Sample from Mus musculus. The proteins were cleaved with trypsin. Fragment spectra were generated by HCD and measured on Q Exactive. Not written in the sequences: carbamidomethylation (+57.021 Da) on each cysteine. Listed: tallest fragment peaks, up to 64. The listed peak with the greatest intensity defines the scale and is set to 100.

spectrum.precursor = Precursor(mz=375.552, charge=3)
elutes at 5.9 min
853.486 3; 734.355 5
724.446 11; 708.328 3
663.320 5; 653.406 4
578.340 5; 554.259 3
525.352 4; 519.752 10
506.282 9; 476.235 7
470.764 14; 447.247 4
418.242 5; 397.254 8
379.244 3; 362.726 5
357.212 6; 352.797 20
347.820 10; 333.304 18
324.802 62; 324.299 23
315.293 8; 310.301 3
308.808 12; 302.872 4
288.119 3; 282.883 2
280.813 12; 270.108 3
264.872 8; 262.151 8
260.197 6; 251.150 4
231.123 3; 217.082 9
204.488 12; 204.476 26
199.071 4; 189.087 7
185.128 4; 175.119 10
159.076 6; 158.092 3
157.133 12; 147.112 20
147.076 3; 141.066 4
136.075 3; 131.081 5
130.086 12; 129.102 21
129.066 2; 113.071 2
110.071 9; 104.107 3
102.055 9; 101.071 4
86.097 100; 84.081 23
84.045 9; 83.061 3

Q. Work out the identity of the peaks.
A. y1 +K (147.112); y2 +L (260.197); y3 +H (397.254); y4 +K (525.352); y5 +Q (653.406); y6 +A (724.446); y6++ (362.726); y7 +E (853.486); y8++ +S (470.764); y9++ +A (506.282); b2 +IA (185.128); y1-H2O (129.102); y1-NH3 (130.086); y3-H2O (379.244); y7-H2O++ (418.242); a2 (157.133); ASE-H2O internal (270.108); ASE internal (288.119); imm E-H2O (84.045); imm K-NH3 (84.081); imm L/I (86.097); imm Q (101.071); imm E (102.055); imm H (110.071)

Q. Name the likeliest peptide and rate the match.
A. {"IASEAQKHLK": "very high, 99%"}